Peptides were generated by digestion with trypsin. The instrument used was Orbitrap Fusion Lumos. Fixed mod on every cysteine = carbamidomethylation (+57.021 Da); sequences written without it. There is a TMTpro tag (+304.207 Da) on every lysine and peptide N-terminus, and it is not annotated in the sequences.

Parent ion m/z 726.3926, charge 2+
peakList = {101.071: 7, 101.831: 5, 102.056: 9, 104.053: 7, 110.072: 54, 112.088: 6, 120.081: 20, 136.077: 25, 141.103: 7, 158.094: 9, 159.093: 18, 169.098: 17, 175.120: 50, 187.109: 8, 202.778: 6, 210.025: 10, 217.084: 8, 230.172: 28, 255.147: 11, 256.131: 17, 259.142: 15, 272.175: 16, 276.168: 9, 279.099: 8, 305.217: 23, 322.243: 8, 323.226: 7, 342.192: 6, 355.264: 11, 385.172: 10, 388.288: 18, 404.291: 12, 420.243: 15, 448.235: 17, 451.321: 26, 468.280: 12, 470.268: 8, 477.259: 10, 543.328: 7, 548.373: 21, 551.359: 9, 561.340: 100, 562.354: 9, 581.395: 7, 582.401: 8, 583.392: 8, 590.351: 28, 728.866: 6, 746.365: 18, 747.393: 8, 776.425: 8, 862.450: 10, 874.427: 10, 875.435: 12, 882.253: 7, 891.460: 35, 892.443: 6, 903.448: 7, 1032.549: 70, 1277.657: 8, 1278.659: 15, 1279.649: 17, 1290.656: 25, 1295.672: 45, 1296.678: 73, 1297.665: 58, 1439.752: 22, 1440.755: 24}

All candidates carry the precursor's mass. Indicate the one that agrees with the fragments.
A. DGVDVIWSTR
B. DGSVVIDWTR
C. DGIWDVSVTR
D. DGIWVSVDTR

Answer: C, DGIWDVSVTR. Matched b and y ions by option: 6 for A, 6 for B, 11 for C and 9 for D.

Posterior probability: 0.90
Ion assignments: y(1) = 175.12 | y(2) = 276.17 | y(5) = 561.34 | y(7) = 862.45 | y(9) = 1032.55 | b(1) = 420.24 | b(2) = 477.26 | b(3) = 590.35 | b(4) = 776.43 | b(5) = 891.46 | b(9) = 1277.66 | y(1)-NH3 = 158.09 | y(2)-NH3 = 259.14 | y(5)-H2O = 543.33 | a(3) = 562.35 | imm(R-NH3) = 112.09 | imm(W) = 159.09 | cleaved tag = 305.22